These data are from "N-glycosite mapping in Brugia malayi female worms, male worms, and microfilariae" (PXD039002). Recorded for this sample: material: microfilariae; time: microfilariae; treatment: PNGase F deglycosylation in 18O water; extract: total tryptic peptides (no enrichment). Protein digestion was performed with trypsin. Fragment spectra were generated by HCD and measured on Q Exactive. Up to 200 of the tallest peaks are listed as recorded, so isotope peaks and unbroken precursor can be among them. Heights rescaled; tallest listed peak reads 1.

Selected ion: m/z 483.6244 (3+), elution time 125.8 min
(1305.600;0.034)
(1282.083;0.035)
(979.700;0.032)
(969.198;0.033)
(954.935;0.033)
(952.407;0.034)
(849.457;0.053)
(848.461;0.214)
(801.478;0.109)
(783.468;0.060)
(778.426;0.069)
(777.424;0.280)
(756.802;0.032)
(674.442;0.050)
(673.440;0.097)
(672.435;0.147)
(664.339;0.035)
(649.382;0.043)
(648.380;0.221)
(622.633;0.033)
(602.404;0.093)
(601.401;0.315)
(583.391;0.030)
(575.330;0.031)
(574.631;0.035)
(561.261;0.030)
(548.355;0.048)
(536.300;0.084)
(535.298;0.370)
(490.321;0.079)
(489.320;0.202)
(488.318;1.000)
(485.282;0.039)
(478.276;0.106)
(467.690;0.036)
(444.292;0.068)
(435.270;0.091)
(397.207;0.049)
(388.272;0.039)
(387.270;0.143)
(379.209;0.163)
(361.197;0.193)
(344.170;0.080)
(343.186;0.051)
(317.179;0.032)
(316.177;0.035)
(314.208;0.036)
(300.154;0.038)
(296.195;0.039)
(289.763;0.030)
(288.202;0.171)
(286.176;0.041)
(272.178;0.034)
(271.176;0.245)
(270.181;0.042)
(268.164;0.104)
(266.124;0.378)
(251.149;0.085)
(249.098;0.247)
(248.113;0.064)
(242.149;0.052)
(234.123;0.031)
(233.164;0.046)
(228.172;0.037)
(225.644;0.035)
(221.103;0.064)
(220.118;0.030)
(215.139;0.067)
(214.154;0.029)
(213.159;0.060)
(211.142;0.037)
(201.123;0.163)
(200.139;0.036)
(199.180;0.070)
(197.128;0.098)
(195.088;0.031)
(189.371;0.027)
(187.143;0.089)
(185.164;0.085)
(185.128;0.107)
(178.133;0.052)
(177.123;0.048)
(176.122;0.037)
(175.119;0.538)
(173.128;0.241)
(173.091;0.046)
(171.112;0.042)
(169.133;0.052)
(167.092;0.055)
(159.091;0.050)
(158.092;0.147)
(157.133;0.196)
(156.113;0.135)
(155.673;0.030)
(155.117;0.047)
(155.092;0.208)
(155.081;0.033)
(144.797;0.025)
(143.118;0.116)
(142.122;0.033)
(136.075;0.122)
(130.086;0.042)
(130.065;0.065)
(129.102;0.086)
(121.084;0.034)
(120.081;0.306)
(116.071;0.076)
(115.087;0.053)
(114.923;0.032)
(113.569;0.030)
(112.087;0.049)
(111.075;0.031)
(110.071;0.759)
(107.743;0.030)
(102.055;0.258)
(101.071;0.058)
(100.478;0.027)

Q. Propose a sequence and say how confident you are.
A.
1. HQLVGLEAITVLR (prob. 99%)

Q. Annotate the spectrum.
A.
101.071 → imm(Q)
102.055 → imm(E)
110.071 → imm(H)
111.075 → imm(H) 13C
112.087 → imm(R-17)
143.118 → internal GL-28
157.133 → internal AI-28
158.092 → y1-17
171.112 → internal GL
173.128 → internal TV-28
175.119 → y1
176.122 → y1 13C
185.128 → internal AI
185.164 → internal LV-28
187.143 → internal IT-28
197.128 → internal IT-18
201.123 → internal TV
213.159 → internal LV
214.154 → internal QL-28
215.139 → internal IT
242.149 → internal QL
248.113 → b2-18
249.098 → b2-17
266.124 → b2
268.164 → internal AIT-18
270.181 → internal LVG
271.176 → y2-17
272.178 → y2-17 13C
286.176 → internal AIT
288.202 → y2
296.195 → internal ITV-18
300.154 → internal GLE
314.208 → internal ITV
316.177 → b6-17^2
361.197 → b3-18
379.209 → b3
387.270 → y3
388.272 → y3 13C
478.276 → b4
488.318 → y4
489.320 → y4 13C
490.321 → y4 13C2
535.298 → b5
536.300 → b5 13C
583.391 → y5-18
601.401 → y5
602.404 → y5 13C
648.380 → b6
649.382 → b6 13C
672.435 → y6
673.440 → y6 13C
674.442 → y6 13C2
777.424 → b7
778.426 → b7 13C
783.468 → y7-18
801.478 → y7
848.461 → b8
849.457 → b8 13C

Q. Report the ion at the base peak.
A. m/z 488.318 is identified as y4, representing the last 4 residues (TVLR), charge 1+.

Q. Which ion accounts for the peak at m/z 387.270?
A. For m/z 387.270, the assignment is y3: the last 3 residues (VLR), charge 1+.

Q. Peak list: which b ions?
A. b2, b3, b4, b5, b6, b7 and b8.

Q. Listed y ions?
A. y1, y2, y3, y4, y5, y6 and y7.